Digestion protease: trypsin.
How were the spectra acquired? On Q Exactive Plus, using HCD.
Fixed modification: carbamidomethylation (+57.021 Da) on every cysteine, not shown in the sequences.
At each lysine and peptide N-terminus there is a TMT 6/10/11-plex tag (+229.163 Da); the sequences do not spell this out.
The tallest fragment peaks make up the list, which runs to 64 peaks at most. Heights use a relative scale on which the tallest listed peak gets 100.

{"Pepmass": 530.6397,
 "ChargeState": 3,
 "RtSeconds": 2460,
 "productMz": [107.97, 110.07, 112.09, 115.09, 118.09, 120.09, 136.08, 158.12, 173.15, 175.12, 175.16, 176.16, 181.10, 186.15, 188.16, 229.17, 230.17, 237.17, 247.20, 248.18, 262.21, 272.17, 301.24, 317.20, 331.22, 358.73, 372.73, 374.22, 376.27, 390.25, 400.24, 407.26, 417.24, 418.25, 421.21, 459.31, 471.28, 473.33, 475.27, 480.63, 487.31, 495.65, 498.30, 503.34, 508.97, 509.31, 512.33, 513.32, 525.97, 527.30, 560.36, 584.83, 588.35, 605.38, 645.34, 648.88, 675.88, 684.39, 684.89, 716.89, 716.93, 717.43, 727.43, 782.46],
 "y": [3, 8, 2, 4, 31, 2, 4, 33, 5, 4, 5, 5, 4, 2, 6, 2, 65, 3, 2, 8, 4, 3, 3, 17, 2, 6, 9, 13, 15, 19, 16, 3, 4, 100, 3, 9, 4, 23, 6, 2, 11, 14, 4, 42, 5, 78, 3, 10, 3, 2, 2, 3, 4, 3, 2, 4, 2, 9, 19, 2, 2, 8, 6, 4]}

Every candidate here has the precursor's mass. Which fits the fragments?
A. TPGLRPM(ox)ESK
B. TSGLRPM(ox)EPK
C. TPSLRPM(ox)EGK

TSGLRPM(ox)EPK, listed as B. The number of matched b and y ions is 2 for A, 8 for B and 2 for C.

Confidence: 99%
Assignments: y1 = 376.27, y2 = 473.33, y2(2+) = 237.17, b1 = 331.22, b2 = 418.25, b3 = 475.27, b4 = 588.35, b5(2+) = 372.73, y5-CH4SO = 782.46, b2-H2O = 400.24, b5-NH3 = 727.43, a2 = 390.25, a4 = 560.36, prec-CH4SO(3+) = 509.31, R-NH3 immonium = 112.09, tag ion = 230.17